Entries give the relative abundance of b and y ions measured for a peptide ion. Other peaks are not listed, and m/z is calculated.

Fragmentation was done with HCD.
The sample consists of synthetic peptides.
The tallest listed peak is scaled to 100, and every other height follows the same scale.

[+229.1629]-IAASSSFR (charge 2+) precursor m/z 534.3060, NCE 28
893.493; I=22 <b7>
746.425; I=45 <b6>
725.358; I=75 <y7>
659.393; I=16 <b5>
654.321; I=22 <y6>
583.283; I=10 <y5>
572.361; I=21 <b4>
496.251; I=7 <y4>
485.328; I=17 <b3>
414.291; I=23 <b2>
343.254; I=82 <b1>
322.187; I=7 <y2>
175.119; I=100 <y1>

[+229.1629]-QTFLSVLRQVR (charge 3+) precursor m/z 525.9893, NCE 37
1218.732; I=6 <y10>
1117.684; I=3 <y9>
1018.613; I=4 <b7>
970.616; I=3 <y8>
905.529; I=16 <b6>
857.532; I=6 <y7>
806.461; I=45 <b5>
770.500; I=3 <y6>
719.429; I=41 <b4>
701.424; I=43 <b10++>
671.431; I=4 <y5>
651.890; I=35 <b9++>
609.870; I=39 <y10++>
606.345; I=100 <b3>
587.861; I=25 <b8++>
559.346; I=10 <y9++>
558.347; I=4 <y4>
485.811; I=6 <y8++>
459.276; I=83 <b2>
429.269; I=6 <y7++>
402.246; I=25 <y3>
385.753; I=6 <y6++>
358.229; I=29 <b1>
336.219; I=4 <y5++>
279.677; I=1 <y4++>
274.187; I=10 <y2>
175.119; I=93 <y1>
120.081; I=59 <immonium F>

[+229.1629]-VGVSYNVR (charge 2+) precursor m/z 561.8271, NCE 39
849.467; I=36 <b6>
794.416; I=38 <y7>
737.394; I=4 <y6>
735.424; I=19 <b5>
638.326; I=11 <y5>
572.361; I=55 <b4>
551.294; I=6 <y4>
485.328; I=35 <b3>
388.230; I=5 <y3>
386.260; I=25 <b2>
329.239; I=35 <b1>
274.187; I=18 <y2>
175.119; I=100 <y1>

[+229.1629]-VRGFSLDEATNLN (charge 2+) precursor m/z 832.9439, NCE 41
1419.743; I=2 <b11>
1204.652; I=3 <b9>
1133.615; I=8 <b8>
1004.573; I=22 <b7>
889.546; I=2 <b6>
776.462; I=3 <b5>
710.375; I=11 <b11++>
689.430; I=1 <b4>
653.354; I=10 <b10++>
602.830; I=27 <b9++>
567.311; I=55 <b8++>
502.790; I=100 <b7++>
485.340; I=5 <b2>
445.276; I=3 <b6++>
329.239; I=4 <b1>
246.145; I=6 <y2>
133.061; I=11 <y1>

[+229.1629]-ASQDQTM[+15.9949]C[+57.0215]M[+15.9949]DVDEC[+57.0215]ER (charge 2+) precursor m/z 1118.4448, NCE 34
1007.467; I=11 <b7>
922.357; I=6 <y7>
860.431; I=17 <b6>
807.330; I=67 <y6>
759.383; I=22 <b5>
708.262; I=17 <y5>
631.325; I=100 <b4>
593.235; I=89 <y4>
516.298; I=17 <b3>
464.192; I=22 <y3>
388.239; I=17 <b2>
301.207; I=28 <b1>
175.119; I=28 <y1>

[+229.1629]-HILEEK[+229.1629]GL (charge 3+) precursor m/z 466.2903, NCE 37
917.551; I=3 <y6>
804.466; I=18 <y5>
722.440; I=6 <b4>
675.424; I=17 <y4>
633.385; I=2 <b7++>
604.874; I=3 <b6++>
593.397; I=9 <b3>
546.381; I=20 <y3>
480.313; I=62 <b2>
426.245; I=2 <b5++>
367.229; I=100 <b1>
361.724; I=8 <b4++>
297.202; I=5 <b3++>
240.660; I=6 <b2++>
189.123; I=4 <y2>
184.118; I=4 <b1++>
132.102; I=3 <y1>

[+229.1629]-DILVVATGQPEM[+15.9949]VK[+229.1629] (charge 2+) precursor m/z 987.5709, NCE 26
1403.777; I=8 <y11>
1304.708; I=21 <y10>
1205.640; I=38 <y9>
1134.603; I=23 <y8>
1126.667; I=52 <b9>
1033.555; I=31 <y7>
998.608; I=10 <b8>
976.534; I=10 <y6>
941.587; I=38 <b7>
848.475; I=82 <y5>
840.539; I=56 <b6>
769.502; I=94 <b5>
670.434; I=100 <b4>
622.380; I=10 <y3>
571.365; I=56 <b3>
475.344; I=9 <y2>
458.281; I=28 <b2>
376.276; I=38 <y1>
345.197; I=22 <b1>

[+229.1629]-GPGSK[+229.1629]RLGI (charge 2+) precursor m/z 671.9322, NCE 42
1056.673; I=53 <y8>
959.620; I=12 <y7>
902.598; I=12 <y6>
885.556; I=18 <b5>
815.566; I=6 <y5>
606.385; I=35 <b8++>
577.874; I=6 <b7++>
528.840; I=41 <y8++>
528.298; I=18 <b4>
521.332; I=59 <b6++>
458.309; I=18 <y4>
451.803; I=6 <y6++>
443.282; I=12 <b5++>
441.266; I=18 <b3>
384.244; I=6 <b2>
287.192; I=100 <b1>

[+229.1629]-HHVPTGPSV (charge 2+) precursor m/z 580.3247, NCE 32
858.478; I=8 <b6>
801.457; I=5 <b5>
700.409; I=2 <b4>
656.361; I=4 <y7>
603.356; I=100 <b3>
557.293; I=58 <y6>
521.785; I=6 <b8++>
504.288; I=47 <b2>
478.269; I=2 <b7++>
460.240; I=5 <y5>
429.743; I=5 <b6++>
401.232; I=3 <b5++>
367.229; I=12 <b1>
359.193; I=14 <y4>
302.171; I=26 <y3>
205.118; I=4 <y2>

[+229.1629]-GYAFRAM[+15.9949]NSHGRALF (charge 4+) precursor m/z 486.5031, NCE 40
797.399; I=3 <b12++>
787.421; I=4 <y7>
700.389; I=23 <y6>
668.361; I=8 <b4>
622.308; I=6 <b9++>
578.792; I=11 <b8++>
563.330; I=100 <y5>
531.935; I=7 <b12+++>
521.771; I=9 <b7++>
521.292; I=36 <b3>
506.309; I=5 <y4>
450.255; I=29 <b2>
448.253; I=13 <b6++>
412.734; I=26 <b5++>
394.214; I=15 <y7++>
350.698; I=14 <y6++>
287.192; I=14 <b1>
279.170; I=4 <y2>
166.086; I=30 <y1>

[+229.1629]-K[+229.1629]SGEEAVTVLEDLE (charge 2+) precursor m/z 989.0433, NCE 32
1359.788; I=3 <b9>
1260.720; I=5 <b8>
1159.672; I=9 <b7>
1060.604; I=6 <b6>
989.567; I=24 <b5>
915.517; I=3 <b13++>
860.524; I=2 <b4>
858.975; I=47 <b12++>
801.461; I=14 <b11++>
736.940; I=23 <b10++>
680.398; I=51 <b9++>
674.460; I=1 <b2>
630.864; I=100 <b8++>
618.298; I=3 <y5>
587.428; I=6 <b1>
580.340; I=57 <b7++>
505.214; I=2 <y4>
376.171; I=3 <y3>
261.145; I=10 <y2>
148.060; I=7 <y1>

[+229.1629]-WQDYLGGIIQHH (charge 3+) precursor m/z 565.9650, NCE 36
1049.525; I=6 <b7>
992.504; I=2 <b6>
935.482; I=3 <b5>
874.489; I=4 <y8>
822.398; I=41 <b4>
761.405; I=26 <y7>
704.384; I=5 <y6>
659.335; I=100 <b3>
647.362; I=2 <y5>
544.308; I=11 <b2>
534.278; I=18 <y4>
437.748; I=1 <y8++>
421.194; I=8 <y3>
416.250; I=8 <b1>
381.206; I=5 <y7++>
352.696; I=2 <y6++>
324.185; I=2 <y5++>
293.136; I=18 <y2>
267.643; I=4 <y4++>
156.077; I=20 <y1>

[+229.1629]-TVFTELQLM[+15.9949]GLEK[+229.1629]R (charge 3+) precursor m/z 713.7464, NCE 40
1161.672; I=6 <b8>
1091.644; I=2 <y7>
1048.588; I=26 <b7>
983.060; I=1 <b13++>
978.560; I=2 <y6>
920.529; I=38 <b6>
831.525; I=22 <y5>
807.445; I=100 <b5>
774.503; I=3 <y4>
678.402; I=41 <b4>
661.419; I=8 <y3>
577.355; I=38 <b3>
532.377; I=19 <y2>
430.286; I=45 <b2>
416.266; I=17 <y5++>
387.755; I=3 <y4++>
331.218; I=51 <b1>
266.692; I=41 <y2++>
175.119; I=34 <y1>

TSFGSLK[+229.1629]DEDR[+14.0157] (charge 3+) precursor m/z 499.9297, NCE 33
698.867; I=21 <y10++>
655.351; I=97 <y9++>
581.817; I=100 <y8++>
553.306; I=25 <y7++>
548.231; I=7 <y4>
509.790; I=10 <y6++>
453.248; I=15 <y5++>
433.204; I=10 <y3>
304.162; I=10 <y2>
189.135; I=18 <y1>
189.087; I=17 <b2>